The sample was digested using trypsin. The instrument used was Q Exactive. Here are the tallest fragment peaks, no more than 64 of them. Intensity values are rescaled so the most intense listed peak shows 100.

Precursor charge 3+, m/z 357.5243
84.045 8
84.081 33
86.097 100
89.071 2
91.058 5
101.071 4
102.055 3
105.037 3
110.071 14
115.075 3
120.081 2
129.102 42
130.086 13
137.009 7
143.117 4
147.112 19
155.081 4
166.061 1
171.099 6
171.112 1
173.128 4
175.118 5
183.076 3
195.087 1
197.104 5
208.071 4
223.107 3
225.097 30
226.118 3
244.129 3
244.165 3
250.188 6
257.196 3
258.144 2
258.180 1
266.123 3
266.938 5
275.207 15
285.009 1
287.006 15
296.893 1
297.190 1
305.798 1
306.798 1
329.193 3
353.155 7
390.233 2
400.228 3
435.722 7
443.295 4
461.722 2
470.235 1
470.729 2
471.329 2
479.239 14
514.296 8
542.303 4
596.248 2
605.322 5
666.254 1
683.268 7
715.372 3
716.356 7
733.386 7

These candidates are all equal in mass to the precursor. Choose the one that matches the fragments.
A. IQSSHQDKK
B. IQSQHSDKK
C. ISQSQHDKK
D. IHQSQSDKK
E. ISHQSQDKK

Answer: E
Matched b and y ions stand at 4 for A, 4 for B, 5 for C, 5 for D and 7 for E.

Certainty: confident
Annotated peaks:
mz,ion
147.112,y1
275.207,y2
390.233,y3
605.322,y5
733.386,y6
435.722,y7^2
479.239,y8^2
129.102,y1-H2O
130.086,y1-NH3
257.196,y2-H2O
258.180,y2-NH3
715.372,y6-H2O
716.356,y6-NH3
470.235,y8-H2O^2
470.729,y8-NH3^2
173.128,a2
197.104,int(SH-CO)
225.097,int(SH)
244.129,int(DK)
266.123,int(HQ)
353.155,int(SHQ)
84.045,imm. Q-NH3
84.081,imm. K-NH3
86.097,imm. L/I
101.071,imm. Q
110.071,imm. H